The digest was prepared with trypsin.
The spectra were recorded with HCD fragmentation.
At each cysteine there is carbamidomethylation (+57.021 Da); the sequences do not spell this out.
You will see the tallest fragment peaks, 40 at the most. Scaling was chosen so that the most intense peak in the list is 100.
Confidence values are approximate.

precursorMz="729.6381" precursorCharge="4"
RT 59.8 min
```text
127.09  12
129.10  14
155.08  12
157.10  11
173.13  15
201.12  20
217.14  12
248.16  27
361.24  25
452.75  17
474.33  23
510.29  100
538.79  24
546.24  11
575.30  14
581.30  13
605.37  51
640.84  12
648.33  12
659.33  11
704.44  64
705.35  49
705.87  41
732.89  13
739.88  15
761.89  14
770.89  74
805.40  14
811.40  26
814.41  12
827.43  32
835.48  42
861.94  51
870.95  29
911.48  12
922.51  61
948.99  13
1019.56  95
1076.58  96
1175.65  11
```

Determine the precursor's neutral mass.
The calculation (m/z − 1.00728) × 4 returns 2914.523 Da.

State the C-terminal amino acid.
K, lysine.

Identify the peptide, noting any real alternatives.
VTGKDFYKDLLEMLSVGPSMVMILTK
ID confidence: 0.99

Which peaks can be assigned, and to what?
* 248.16 = y2
* 361.24 = y3
* 474.33 = y4
* 605.37 = y5
* 704.44 = y6
* 835.48 = y7
* 922.51 = y8
* 1019.56 = y9
* 510.29 = y9 2+
* 1076.58 = y10
* 538.79 = y10 2+
* 1175.65 = y11
* 201.12 = b2
* 648.33 = b6
* 811.40 = b7
* 770.89 = b13 2+
* 827.43 = b14 2+
* 870.95 = b15 2+
* 948.99 = b17 2+
* 129.10 = y1-H2O
* 452.75 = y8-H2O 2+
* 575.30 = b10-H2O 2+
* 761.89 = b13-H2O 2+
* 861.94 = b15-H2O 2+
* 911.48 = b16-H2O 2+
* 173.13 = a2
* 127.09 = int GP-CO
* 155.08 = int GP
* 157.10 = int VG
* 546.24 = int PSMVM
* 659.33 = int PSMVMI

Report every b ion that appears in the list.
b2, b6, b7, b13, b14, b15 and b17.

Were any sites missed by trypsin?
2 missed: after K4 and K8.

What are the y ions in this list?
y2, y3, y4, y5, y6, y7, y8, y9, y10 and y11.